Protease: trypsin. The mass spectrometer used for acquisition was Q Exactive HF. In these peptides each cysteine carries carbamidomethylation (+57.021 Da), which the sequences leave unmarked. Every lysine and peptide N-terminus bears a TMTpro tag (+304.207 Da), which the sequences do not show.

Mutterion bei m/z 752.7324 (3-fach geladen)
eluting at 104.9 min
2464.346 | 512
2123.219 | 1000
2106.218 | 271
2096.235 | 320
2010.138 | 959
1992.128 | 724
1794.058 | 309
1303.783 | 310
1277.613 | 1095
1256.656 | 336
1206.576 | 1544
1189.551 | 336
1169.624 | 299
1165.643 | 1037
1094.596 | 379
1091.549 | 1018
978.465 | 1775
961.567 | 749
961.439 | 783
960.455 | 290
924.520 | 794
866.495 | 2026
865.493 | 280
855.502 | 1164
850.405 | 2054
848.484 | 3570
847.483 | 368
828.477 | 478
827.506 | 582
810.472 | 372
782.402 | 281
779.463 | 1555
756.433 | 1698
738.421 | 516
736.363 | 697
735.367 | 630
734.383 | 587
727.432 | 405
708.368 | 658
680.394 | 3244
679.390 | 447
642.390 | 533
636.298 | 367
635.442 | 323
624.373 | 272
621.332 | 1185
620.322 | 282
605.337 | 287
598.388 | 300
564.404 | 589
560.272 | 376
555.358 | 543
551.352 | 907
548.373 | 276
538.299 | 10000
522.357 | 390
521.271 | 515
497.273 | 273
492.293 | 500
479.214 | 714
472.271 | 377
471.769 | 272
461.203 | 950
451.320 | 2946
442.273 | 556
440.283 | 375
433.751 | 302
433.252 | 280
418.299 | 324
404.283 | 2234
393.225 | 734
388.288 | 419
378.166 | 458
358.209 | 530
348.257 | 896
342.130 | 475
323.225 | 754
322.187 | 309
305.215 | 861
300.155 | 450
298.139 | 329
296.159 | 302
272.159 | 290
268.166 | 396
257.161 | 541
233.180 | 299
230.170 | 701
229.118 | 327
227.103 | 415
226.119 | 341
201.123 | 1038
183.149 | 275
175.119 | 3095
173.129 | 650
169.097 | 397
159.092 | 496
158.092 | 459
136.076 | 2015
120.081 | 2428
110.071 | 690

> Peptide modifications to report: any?
No, nothing to report.

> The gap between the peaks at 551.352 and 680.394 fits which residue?
The difference is 129.042, which corresponds to glutamate (E), residue mass 129.043.

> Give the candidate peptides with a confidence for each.
VFEVSLADLQNDEVAFR (confident)

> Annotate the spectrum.
120.081 (immonium F) | 158.092 (y1-NH3) | 175.119 (y1) | 272.159 (int(SLA)) | 300.155 (int(LAD)) | 305.215 (tag ion) | 322.187 (y2) | 393.225 (y3) | 404.283 (b1) | 492.293 (y4) | 551.352 (b2) | 621.332 (y5) | 680.394 (b3) | 736.363 (y6) | 779.463 (b4) | 848.484 (b5-H2O) | 850.405 (y7) | 866.495 (b5) | 960.455 (y8-H2O) | 961.439 (y8-NH3) | 961.567 (b6-H2O) | 978.465 (y8) | 1091.549 (y9) | 1165.643 (b8) | 1189.551 (y10-NH3) | 1206.576 (y10) | 1277.613 (y11)

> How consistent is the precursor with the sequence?
The m/z should be 752.7326 in theory, so the error is -0.2 ppm.

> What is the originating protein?
Small ribosomal subunit protein eS1 (Rps3a, P49242), residues 66 to 82; number of other genes with the same peptide: 2.

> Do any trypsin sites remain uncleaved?
No site was missed.